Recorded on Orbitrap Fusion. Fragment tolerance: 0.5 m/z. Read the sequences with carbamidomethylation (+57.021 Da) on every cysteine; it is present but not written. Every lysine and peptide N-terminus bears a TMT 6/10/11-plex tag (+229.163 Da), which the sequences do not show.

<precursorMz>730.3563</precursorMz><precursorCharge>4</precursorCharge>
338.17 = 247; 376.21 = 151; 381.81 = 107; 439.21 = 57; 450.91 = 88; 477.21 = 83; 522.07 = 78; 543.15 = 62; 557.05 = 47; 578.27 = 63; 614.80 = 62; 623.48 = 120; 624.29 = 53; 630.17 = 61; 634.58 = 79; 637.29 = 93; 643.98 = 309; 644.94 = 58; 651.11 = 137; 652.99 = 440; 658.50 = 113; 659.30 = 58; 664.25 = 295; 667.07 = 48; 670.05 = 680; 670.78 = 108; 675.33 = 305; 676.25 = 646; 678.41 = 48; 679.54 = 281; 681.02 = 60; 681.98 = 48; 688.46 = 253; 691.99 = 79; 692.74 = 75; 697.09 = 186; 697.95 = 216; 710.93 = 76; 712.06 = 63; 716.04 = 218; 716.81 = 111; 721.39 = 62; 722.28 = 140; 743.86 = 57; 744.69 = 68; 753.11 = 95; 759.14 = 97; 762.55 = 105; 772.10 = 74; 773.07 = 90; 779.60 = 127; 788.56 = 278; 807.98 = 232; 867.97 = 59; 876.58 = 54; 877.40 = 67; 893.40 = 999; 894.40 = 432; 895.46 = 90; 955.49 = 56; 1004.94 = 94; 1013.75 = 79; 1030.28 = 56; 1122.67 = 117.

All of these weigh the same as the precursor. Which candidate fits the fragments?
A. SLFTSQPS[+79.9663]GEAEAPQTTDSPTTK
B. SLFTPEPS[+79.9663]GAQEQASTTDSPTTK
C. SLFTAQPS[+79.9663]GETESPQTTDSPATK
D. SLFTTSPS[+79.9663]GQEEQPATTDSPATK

Option A.

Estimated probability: 85%
Alternatives: SLFTS[+79.9663]QPSGEAEAPQTTDSPTTK, 10%
Peak identities, assuming the first:
mz,ion
376.21,y1
477.21,y2
578.27,y3
675.33,y4
338.17,y4++
762.55,y5
381.81,y5++
877.40,y6
439.21,y6++
652.99,y10++
688.46,y11++
753.11,y12++
788.56,y13++
678.41,b4
893.40,b6
807.98,b13++
679.54,y11-H2O++
759.14,b13-H3PO4++
1122.67,b19++ or y20-H3PO4++
894.40,b6 M+1